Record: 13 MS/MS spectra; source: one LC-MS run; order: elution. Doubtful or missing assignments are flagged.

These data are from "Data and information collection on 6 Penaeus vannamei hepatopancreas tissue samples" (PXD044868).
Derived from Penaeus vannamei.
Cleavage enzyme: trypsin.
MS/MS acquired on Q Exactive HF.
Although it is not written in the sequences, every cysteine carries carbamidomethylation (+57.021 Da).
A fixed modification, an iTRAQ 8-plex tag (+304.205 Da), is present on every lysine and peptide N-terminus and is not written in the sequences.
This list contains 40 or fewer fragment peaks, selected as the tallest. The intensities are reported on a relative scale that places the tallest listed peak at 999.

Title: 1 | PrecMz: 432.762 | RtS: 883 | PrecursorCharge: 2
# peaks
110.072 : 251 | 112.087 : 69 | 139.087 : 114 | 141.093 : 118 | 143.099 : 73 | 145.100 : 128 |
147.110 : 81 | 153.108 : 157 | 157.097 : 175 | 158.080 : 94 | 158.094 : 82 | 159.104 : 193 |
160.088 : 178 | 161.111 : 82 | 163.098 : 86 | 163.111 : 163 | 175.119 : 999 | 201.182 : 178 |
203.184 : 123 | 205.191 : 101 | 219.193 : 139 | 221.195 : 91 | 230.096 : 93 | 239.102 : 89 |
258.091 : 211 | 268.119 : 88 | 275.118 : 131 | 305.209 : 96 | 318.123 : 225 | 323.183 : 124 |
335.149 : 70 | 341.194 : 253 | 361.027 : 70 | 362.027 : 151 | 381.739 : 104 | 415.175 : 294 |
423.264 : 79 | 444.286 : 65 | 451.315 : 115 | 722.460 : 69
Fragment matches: -
Best hit: unknown
Observed mass: 863.509 Da

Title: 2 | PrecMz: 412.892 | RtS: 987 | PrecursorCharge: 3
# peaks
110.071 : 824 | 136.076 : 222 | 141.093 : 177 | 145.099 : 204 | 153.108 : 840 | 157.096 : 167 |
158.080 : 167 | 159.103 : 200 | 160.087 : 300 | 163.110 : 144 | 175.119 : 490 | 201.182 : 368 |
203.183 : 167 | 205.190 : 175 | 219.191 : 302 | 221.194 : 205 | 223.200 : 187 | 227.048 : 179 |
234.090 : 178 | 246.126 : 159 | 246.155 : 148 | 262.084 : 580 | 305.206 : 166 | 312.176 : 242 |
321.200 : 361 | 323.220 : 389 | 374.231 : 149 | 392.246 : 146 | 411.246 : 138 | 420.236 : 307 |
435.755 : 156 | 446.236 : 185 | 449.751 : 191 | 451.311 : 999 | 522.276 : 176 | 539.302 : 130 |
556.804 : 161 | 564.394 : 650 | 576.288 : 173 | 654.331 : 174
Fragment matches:
  175.119 y(1) +R
  246.155 y(2) +A
  446.236 y(4) +AE
  392.246 b(1) +S
  110.071 H immonium
  136.076 Y immonium
Best hit: SVYHAEAR 0.50; else another sequence or form 0.50
Observed mass: 1235.654 Da

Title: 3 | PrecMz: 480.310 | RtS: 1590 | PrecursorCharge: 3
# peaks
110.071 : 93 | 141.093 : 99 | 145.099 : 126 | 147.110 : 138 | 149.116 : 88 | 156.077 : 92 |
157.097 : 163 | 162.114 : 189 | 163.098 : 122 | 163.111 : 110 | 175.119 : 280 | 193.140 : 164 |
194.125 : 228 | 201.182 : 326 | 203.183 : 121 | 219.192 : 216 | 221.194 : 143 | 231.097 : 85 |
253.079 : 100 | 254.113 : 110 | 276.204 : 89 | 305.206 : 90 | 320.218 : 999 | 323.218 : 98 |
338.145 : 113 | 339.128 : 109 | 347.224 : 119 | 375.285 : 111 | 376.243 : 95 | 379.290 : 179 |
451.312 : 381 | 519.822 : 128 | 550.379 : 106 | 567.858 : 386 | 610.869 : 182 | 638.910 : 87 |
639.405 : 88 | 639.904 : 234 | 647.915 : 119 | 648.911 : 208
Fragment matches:
  175.119 y(1) +R
  376.243 b(1) +A
  519.822 b(4)^2 +KTE
  567.858 b(5)-NH3^2
Best hit: AKTEILR 0.40; else another sequence or form 0.60
Observed mass: 1437.908 Da

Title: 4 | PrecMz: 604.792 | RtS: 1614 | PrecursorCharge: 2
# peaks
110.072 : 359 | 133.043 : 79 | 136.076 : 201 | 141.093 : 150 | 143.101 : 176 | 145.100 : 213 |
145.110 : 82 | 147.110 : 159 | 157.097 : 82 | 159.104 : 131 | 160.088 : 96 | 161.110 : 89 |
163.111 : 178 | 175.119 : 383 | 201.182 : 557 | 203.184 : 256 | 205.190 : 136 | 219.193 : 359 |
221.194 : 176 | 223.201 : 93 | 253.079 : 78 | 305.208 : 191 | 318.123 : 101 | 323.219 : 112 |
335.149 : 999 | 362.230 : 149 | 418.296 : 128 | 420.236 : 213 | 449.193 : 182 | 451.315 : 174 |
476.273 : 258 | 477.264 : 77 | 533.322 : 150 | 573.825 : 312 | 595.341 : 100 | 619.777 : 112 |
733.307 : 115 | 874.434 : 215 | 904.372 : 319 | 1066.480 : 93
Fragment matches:
  175.119 y(1) +R
  335.149 y(2) +C
  733.307 y(5) +PWD
  362.230 b(1) +G
  476.273 b(2) +N
  874.434 b(5) +PWD
  318.123 y(2)-NH3
  133.043 C(cam) immonium
Best hit: GNPWDCR 0.45; else another sequence or form 0.55
Observed mass: 1207.569 Da

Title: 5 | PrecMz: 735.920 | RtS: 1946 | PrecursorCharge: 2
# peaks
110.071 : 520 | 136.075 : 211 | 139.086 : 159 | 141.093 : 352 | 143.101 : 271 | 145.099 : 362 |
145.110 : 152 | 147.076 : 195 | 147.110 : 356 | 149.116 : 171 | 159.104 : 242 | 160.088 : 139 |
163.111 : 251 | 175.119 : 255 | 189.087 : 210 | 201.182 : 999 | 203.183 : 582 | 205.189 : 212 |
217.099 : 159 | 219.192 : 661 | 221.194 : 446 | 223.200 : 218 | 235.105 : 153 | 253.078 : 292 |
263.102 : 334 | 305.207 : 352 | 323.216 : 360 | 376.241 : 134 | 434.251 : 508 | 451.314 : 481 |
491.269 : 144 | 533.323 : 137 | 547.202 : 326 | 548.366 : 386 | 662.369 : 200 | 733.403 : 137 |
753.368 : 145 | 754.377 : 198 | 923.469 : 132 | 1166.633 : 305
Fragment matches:
  451.314 y(1) +K
  434.251 b(1) +E
  533.323 b(2) +V
  662.369 b(3) +E
  733.403 b(4) +A
Best hit: EVEATWK 0.75; else another sequence or form 0.25
Observed mass: 1469.825 Da

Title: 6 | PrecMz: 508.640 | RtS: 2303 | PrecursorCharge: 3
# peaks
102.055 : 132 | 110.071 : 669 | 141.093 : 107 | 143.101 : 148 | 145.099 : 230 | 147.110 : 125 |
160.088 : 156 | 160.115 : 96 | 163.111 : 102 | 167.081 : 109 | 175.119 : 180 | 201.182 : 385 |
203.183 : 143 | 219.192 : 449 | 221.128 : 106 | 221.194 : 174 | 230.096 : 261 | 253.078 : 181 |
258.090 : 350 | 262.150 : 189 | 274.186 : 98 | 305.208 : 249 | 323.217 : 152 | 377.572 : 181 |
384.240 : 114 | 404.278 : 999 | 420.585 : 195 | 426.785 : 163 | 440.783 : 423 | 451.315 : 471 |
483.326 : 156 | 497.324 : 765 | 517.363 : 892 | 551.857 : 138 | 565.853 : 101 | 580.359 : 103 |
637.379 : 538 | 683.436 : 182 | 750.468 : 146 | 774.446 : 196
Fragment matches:
  451.315 y(1) +K
  580.359 y(2) +E
  637.379 y(3) +G
  750.468 y(4) +I
  404.278 b(1) +V
  517.363 b(2) +I
  774.446 b(4) +PC
  102.055 E immonium
Best hit: VIPCIGEK 0.95
Chemical formula: C54[13C]14H118N16[15N]2O18S; Backbone bonds with an ion: 6 of 7; Observed mass: 1522.898 Da; Residues the ladder does not order: P3-C4

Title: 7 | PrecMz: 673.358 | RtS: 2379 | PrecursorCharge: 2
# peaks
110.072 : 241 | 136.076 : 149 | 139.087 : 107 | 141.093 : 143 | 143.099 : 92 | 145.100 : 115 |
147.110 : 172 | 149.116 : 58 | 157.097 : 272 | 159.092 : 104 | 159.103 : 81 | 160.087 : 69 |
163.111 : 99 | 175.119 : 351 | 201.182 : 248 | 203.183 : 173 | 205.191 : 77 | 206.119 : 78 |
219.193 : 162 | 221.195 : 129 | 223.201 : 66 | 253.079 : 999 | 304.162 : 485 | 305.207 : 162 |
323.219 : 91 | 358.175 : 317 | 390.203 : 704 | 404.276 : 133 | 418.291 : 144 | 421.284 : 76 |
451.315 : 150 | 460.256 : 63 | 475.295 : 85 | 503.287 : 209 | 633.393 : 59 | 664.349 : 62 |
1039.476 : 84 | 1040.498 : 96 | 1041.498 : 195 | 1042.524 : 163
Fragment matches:
  175.119 y(1) +R
  304.162 y(2) +E
  633.393 b(3) +TQV
  664.349 p-H2O^2
Best hit: TQVFFDER 0.45; else another sequence or form 0.55
Observed mass: 1344.701 Da

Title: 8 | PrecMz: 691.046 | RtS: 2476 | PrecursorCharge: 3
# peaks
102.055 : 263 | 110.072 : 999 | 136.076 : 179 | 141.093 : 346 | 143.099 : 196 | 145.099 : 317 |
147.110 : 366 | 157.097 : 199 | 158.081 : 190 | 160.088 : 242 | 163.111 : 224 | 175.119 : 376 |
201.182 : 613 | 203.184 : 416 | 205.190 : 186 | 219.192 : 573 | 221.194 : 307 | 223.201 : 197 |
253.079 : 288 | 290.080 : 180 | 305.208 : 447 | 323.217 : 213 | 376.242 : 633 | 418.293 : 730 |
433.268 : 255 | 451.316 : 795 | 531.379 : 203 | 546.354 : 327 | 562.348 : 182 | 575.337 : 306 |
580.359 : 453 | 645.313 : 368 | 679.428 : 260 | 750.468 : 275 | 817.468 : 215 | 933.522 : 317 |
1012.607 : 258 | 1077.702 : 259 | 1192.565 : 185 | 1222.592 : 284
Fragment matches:
  451.316 y(1) +K
  580.359 y(2) +E
  679.428 y(3) +V
  750.468 y(4) +A
  418.293 b(1) +L
  531.379 b(2) +L
  933.522 b(6)
  1222.592 b(8) +CE
  562.348 y(2)-H2O
  102.055 E immonium
Best hit: LLDGTECEVAVEK 0.98
Chemical formula: C75[13C]14H151N21[15N]2O30S; Backbone bonds with an ion: 8 of 12; Observed mass: 2070.116 Da; Residues the ladder does not order: D3-E6, C7-E8

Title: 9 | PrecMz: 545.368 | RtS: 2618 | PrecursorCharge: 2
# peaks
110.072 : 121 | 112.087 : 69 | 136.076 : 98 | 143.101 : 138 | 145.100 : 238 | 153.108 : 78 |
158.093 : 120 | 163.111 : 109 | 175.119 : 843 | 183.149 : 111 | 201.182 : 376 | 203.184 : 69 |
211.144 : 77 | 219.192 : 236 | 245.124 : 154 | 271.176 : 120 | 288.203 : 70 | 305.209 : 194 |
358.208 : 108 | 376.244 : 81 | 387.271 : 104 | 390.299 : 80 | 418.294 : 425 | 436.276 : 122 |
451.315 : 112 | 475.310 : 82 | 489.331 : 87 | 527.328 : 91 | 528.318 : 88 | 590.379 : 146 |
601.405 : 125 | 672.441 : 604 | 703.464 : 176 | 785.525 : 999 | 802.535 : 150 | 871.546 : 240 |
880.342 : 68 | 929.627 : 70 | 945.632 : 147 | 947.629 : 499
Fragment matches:
  175.119 y(1) +R
  288.203 y(2) +I
  387.271 y(3) +V
  601.405 y(5) +TI
  672.441 y(6) +A
  418.294 b(1) +I
  489.331 b(2) +A
  590.379 b(3) +T
  703.464 b(4) +I
  802.535 b(5) +V
  158.093 y(1)-NH3
  271.176 y(2)-NH3
  390.299 a(1)
  112.087 R-NH3 immonium
Best hit: IATIVIR 0.90
Chemical formula: C43[13C]7H92N13[15N]O12; Backbone bonds with an ion: 6 of 6; Observed mass: 1088.721 Da; Residues the ladder does not order: none

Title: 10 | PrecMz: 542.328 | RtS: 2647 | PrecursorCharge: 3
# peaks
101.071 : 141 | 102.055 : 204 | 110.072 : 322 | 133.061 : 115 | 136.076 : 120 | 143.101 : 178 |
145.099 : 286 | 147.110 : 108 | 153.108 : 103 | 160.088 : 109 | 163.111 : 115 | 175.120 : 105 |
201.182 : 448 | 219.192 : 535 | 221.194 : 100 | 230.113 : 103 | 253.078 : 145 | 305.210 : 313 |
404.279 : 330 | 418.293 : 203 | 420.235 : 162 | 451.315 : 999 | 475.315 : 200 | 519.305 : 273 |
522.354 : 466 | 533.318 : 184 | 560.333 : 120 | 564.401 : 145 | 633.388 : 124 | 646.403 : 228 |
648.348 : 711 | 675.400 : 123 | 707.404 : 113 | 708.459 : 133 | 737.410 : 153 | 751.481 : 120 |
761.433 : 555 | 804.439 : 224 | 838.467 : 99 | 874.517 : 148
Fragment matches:
  451.315 y(1) +K
  522.354 y(2) +A
  404.279 b(1) +V
  519.305 b(2) +D
  648.348 b(3) +E
  761.433 b(4) +L
  874.517 b(5) +L
  633.388 y(3)-NH3
  101.071 Q immonium
  102.055 E immonium
  305.210 intact tag
Best hit: VDELLTQAK 0.95
Chemical formula: C58[13C]14H125N17[15N]2O22; Backbone bonds with an ion: 7 of 8; Observed mass: 1623.962 Da; Residues the ladder does not order: T6-Q7

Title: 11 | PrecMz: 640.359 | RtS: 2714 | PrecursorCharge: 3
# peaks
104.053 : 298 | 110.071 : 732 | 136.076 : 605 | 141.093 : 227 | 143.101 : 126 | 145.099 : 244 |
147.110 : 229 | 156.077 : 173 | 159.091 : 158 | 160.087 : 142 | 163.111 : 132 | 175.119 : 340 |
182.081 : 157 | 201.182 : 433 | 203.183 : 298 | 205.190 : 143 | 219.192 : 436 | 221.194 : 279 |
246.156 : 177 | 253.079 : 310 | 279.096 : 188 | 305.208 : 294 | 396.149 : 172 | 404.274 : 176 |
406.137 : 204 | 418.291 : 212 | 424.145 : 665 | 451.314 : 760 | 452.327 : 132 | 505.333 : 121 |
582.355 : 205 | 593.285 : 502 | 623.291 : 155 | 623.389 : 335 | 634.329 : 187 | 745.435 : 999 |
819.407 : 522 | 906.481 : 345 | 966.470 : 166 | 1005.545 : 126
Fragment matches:
  451.314 y(1) +K
  582.355 y(2) +M
  505.333 b(2) +TV
  906.481 b(6)
  1005.545 b(7) +V
  104.053 M immonium
Best hit: TVSAQDVFNAMK 0.55; else another sequence or form 0.45
Observed mass: 1918.055 Da

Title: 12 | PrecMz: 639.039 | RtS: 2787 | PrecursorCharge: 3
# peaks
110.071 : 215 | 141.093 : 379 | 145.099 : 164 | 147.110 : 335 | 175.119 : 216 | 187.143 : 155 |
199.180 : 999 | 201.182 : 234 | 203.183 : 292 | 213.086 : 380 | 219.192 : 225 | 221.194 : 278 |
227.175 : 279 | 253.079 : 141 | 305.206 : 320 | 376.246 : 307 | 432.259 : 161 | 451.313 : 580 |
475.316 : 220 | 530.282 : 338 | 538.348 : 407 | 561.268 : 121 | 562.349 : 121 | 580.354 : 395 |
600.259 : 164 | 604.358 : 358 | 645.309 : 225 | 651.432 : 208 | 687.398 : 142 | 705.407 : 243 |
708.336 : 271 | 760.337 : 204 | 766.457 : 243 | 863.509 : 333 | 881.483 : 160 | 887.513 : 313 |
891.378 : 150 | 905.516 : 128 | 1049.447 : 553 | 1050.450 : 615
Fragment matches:
  451.313 y(1) +K
  538.348 y(2) +S
  651.432 y(3) +I
  766.457 y(4) +D
  863.509 y(5) +P
  432.259 y(5)^2
  376.246 b(1) +A
  475.316 b(2) +V
  604.358 b(3) +E
  705.407 b(4) +T
  905.516 b(6) +IS
  687.398 b(4)-H2O
  887.513 b(6)-H2O
Best hit: AVETISFPDISK 0.99
Chemical formula: C73[13C]14H143N19[15N]2O26; Backbone bonds with an ion: 10 of 11; Observed mass: 1914.095 Da; Residues the ladder does not order: I5-S6

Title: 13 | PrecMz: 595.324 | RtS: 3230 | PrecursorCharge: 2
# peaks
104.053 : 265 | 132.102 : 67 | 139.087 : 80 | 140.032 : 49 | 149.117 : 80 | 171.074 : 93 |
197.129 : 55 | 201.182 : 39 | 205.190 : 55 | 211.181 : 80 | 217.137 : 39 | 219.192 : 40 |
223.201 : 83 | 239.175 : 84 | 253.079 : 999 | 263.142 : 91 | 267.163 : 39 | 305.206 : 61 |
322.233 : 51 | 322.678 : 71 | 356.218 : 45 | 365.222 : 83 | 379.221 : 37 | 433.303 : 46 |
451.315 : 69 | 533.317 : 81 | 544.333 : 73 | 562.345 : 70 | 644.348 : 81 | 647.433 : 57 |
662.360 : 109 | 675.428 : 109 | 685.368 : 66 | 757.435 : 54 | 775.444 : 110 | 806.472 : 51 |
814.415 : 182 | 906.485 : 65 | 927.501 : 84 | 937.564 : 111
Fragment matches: -
Best hit: none found
Observed mass: 1188.633 Da